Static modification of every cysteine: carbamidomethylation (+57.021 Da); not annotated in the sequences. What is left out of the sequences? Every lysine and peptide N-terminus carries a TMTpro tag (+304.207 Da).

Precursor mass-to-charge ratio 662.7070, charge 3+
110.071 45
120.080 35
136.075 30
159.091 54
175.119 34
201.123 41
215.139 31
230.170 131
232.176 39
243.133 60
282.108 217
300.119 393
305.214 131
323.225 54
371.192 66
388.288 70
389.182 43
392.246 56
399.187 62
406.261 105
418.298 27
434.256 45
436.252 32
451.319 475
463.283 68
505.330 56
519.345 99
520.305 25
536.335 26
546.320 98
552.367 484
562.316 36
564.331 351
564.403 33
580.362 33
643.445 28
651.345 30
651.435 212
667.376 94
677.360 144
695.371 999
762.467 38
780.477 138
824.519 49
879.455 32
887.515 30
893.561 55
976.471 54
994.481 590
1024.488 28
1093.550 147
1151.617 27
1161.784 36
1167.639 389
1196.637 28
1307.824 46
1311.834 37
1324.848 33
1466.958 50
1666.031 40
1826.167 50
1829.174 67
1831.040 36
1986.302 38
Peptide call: SATMPSDVLEVTK
Estimated probability: 99%
Monoisotopic mass: 1985.1000 Da | Mass error: -0.4 ppm | Bond coverage: 11 of 12 | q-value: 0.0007 | Protein match: Eukaryotic initiation factor 4A-I (Eif4a1, P60843) | Species: Mus musculus | Observed mass: 1985.099 Da
Peak identities:
451.319 y1
552.367 y2
651.435 y3
780.477 y4
893.561 y5
392.246 b1
463.283 b2
564.331 b3
695.371 b4
879.455 b6
994.481 b7
1093.550 b8
762.467 y4-H2O
546.320 b3-H2O
677.360 b4-H2O
976.471 b7-H2O
536.335 a3
667.376 a4
201.123 int(VT)
215.139 int(LE-CO)
243.133 int(LE)
282.108 int(PSD-H2O)
300.119 int(PSD)
399.187 int(PSDV)
305.214 whole tag

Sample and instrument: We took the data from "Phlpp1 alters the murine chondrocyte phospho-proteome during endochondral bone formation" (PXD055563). This sample is of Mus musculus origin. Conditions of this sample: material: chondrocytes; extract: total protein (unenriched); fraction: 03. Proteins were proteolysed with trypsin. The spectra were recorded on Orbitrap Fusion Lumos.